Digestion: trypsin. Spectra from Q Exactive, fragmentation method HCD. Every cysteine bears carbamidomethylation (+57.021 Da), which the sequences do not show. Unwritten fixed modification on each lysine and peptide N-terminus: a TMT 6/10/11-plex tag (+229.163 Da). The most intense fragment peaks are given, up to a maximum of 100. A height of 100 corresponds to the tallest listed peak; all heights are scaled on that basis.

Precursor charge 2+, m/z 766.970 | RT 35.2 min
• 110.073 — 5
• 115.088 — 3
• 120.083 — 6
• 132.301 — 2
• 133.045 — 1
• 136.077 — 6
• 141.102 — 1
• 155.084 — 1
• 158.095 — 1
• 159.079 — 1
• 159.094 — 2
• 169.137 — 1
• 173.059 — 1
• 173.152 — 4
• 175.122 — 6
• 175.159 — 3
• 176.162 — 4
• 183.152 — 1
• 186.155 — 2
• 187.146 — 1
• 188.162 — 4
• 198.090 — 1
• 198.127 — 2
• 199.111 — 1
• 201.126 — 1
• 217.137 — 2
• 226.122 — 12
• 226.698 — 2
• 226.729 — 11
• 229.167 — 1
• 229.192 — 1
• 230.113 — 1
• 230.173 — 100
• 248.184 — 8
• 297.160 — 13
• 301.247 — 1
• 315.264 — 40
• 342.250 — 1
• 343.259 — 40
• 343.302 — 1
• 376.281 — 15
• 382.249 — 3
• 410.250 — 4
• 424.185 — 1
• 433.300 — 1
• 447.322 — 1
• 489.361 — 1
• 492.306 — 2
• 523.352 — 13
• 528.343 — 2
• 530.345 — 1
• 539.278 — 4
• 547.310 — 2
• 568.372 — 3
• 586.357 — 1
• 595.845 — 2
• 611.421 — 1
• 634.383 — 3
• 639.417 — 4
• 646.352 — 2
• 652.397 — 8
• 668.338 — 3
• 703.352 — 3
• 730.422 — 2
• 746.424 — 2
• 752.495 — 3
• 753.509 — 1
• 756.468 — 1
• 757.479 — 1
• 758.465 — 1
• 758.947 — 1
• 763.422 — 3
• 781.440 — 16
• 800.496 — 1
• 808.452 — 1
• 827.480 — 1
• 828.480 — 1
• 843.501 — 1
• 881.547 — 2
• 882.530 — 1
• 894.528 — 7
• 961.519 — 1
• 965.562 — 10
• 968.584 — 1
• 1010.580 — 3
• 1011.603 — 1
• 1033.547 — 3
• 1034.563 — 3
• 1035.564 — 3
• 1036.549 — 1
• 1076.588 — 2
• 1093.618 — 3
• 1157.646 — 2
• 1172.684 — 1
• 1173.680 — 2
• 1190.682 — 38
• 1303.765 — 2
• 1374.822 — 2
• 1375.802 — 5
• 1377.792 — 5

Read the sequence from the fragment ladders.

For precursor m/z 766.970 and charge 2+: neutral mass 1531.925 Da.

y series from the C-terminal end, starting value H2O + H+ (19.018):
y1 376.281: +357.263 = K(+229.16)
y2 523.352: +147.071 = F
y3 652.397: +129.045 = E
y4 781.440: +129.043 = E
y5 894.528: +113.088 = L/I
y6 965.562: +71.034 = A
y7 1093.618: +128.056 = Q
y8 1190.682: +97.064 = P
Last y ion to whole peptide (MH+): 342.25 = L/I with the terminal +229.16

b series read N-terminus first; origin at a proton (1.007):
b1 343.259: +342.252 = L/I with the terminal +229.16
b3 568.372: +225.113 = a gap that could be P + Q
b4 639.417: +71.045 = A
b5 752.495: +113.078 = L/I
b6 881.547: +129.052 = E
b7 1010.580: +129.033 = E
b8 1157.646: +147.066 = F
Interval from the last b ion to the full peptide (MH+ less H2O): 357.28 = K(+229.16)

The matched peptide is IPQAIEEFK, calculated mass 1531.902 Da. The mass differences alone cannot distinguish L from I.

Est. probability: 99%
Assigned peaks:
* 376.281 = y1
* 523.352 = y2
* 652.397 = y3
* 781.440 = y4
* 894.528 = y5
* 965.562 = y6
* 1093.618 = y7
* 547.310 = y7++
* 1190.682 = y8
* 595.845 = y8++
* 343.259 = b1
* 568.372 = b3
* 639.417 = b4
* 752.495 = b5
* 881.547 = b6
* 1010.580 = b7
* 1157.646 = b8
* 634.383 = y3-H2O
* 763.422 = y4-H2O
* 1076.588 = y7-NH3
* 1172.684 = y8-H2O
* 315.264 = a1
* 611.421 = a4
* 758.465 = prec-NH3++
* 198.127 = internal-PQ-CO
* 226.122 = internal-PQ
* 297.160 = internal-PQA
* 410.250 = internal-PQAI
* 668.338 = internal-PQAIEE
* 120.083 = immonium F
* 230.173 = cleaved tag
* 753.509 = b5 13C
* 1173.680 = y8-H2O 13C